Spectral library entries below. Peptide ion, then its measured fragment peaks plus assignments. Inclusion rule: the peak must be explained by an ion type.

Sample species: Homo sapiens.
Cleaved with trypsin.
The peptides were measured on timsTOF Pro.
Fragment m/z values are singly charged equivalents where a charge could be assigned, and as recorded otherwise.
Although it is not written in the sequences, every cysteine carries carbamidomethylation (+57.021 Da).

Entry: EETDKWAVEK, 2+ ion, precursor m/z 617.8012
258.142 | 287 [y2-H2O+] / 276.154 | 398 [y2+] / 375.223 | 251 [y3+] / 446.261 | 468 [y4+] / 480.253 | 112 [y8-NH3++] / 603.263 | 101 [b5+] / 632.341 | 1057 [y5+] / 760.439 | 577 [y6+]
771.330 | 289 [b6-H2O+] / 789.342 | 114 [b6+] / 842.372 | 497 [b7-H2O+] / 860.382 | 486 [b7+] / 875.461 | 562 [y7+] / 941.442 | 157 [b8-H2O+] / 959.455 | 522 [b8+] / 976.510 | 1862 [y8+]
1070.485 | 159 [b9-H2O+] / 1087.538 | 474 [y9-H2O+] / 1105.556 | 530 [y9+] / 1234.599 | 10000 [precursor+]
Confidence: near certain